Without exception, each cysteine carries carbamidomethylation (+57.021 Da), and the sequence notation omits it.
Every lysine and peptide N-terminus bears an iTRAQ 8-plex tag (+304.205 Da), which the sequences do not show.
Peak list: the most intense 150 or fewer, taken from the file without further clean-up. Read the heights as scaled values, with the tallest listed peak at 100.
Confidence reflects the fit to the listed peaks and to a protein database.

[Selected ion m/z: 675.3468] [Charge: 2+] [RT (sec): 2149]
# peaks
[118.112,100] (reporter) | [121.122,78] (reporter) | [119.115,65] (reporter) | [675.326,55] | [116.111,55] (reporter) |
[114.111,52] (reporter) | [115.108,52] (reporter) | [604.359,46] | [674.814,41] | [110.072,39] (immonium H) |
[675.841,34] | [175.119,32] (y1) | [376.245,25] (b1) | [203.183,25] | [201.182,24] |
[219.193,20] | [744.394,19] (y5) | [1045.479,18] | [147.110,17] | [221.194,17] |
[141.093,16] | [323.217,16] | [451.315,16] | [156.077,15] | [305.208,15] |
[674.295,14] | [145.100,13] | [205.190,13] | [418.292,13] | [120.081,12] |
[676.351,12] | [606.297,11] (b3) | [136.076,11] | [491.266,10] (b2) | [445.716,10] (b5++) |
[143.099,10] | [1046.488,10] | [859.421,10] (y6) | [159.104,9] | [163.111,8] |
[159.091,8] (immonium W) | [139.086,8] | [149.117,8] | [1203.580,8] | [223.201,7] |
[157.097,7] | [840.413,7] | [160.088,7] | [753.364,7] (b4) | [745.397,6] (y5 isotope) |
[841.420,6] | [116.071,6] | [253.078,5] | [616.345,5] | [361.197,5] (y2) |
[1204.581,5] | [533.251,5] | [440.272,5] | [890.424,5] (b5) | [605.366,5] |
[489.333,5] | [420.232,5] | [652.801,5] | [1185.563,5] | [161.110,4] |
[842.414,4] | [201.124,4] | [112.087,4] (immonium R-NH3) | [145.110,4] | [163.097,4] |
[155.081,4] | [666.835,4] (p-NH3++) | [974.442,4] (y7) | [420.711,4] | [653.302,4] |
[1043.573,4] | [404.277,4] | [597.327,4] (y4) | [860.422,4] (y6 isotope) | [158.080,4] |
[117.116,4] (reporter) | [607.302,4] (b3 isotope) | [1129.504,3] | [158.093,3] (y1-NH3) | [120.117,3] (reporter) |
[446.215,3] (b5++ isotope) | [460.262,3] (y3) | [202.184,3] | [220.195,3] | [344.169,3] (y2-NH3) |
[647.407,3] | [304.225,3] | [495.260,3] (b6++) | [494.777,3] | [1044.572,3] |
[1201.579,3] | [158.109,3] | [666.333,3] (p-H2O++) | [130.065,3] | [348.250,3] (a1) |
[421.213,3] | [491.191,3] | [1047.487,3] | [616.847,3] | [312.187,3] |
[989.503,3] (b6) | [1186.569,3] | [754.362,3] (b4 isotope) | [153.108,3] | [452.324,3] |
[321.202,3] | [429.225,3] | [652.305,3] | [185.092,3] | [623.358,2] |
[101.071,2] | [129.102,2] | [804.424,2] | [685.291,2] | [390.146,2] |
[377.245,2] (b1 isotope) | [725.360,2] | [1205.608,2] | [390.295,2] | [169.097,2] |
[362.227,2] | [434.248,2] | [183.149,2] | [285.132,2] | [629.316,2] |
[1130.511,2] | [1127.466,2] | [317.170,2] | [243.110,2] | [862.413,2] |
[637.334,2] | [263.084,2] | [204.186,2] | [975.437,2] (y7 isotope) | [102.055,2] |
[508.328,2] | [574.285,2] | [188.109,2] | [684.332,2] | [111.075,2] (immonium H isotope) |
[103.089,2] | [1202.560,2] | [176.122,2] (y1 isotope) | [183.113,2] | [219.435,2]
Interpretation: ADDFHVWR
Estimated probability: 0.99
Molecular formula: C55[13C]7H88N17[15N]O16
Mass error: -3.0 ppm
Explained intensity: 45%
Bonds covered: 7 of 7
Measured neutral mass: 1348.679 Da
Order taken from the database: none

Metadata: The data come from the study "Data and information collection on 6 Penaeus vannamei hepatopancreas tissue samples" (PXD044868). Sample origin: Penaeus vannamei. Sample details: material: hepatopancreas; treatment: white spot syndrome virus infection; time: 12 h post infection. Cleavage enzyme: trypsin. Acquisition was done on Q Exactive HF.